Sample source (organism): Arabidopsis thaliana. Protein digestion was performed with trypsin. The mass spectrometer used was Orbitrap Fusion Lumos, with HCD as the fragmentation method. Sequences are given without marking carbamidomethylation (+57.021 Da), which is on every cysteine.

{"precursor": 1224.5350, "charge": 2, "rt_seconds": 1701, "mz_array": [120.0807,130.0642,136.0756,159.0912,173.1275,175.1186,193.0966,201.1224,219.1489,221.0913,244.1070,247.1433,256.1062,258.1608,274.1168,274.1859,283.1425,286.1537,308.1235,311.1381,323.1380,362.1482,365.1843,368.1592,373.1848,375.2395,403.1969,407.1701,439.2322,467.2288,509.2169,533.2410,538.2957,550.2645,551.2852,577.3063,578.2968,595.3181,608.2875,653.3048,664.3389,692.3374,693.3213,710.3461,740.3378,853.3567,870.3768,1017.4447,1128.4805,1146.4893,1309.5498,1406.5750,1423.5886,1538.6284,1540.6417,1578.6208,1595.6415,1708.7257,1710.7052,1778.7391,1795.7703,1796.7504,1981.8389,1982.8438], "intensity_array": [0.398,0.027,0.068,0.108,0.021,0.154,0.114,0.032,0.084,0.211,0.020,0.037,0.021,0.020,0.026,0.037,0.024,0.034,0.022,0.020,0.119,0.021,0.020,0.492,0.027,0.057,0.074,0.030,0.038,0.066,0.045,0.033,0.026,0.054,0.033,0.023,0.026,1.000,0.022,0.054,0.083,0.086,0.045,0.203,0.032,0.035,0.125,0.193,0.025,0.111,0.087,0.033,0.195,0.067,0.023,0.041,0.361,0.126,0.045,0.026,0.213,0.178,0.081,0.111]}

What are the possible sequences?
{"GYFVWSLGDNYEFCN[+0.9840]GYTVR": "99%"}

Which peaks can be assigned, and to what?
120.08 imm(F); 136.08 imm(Y); 159.09 imm(W); 173.13 int SL-28; 175.12 y1; 193.10 a2; 201.12 int SL; 219.15 int FV-28; 221.09 b2; 247.14 int FV; 256.11 int WS-18; 258.16 int VW-28; 274.12 int WS; 274.19 y2; 283.14 int YF-28; 286.15 int VW; 311.14 int YF; 368.16 b3; 373.18 int VWS; 375.24 y3; 439.23 a4; 467.23 b4; 538.30 y4; 577.31 y5-18; 578.30 y5-17; 595.32 y5; 653.30 b5; 692.34 y6-18; 693.32 y6-17; 710.35 y6; 740.34 b6; 853.36 y7-17; 870.38 y7; 1017.44 y8; 1128.48 y9-18; 1146.49 y9; 1309.55 y10; 1406.58 y11-17; 1423.59 y11; 1538.63 y12; 1578.62 y13-17; 1595.64 y13; 1708.73 y14; 1778.74 y15-17; 1795.77 y15; 1981.84 y16; 1982.84 y16 isotope

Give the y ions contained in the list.
y1, y2, y3, y4, y5, y6, y7, y8, y9, y10, y11, y12, y13, y14, y15 and y16.

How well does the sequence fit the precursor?
The error is +1.1 ppm relative to the theoretical m/z of 1224.5337.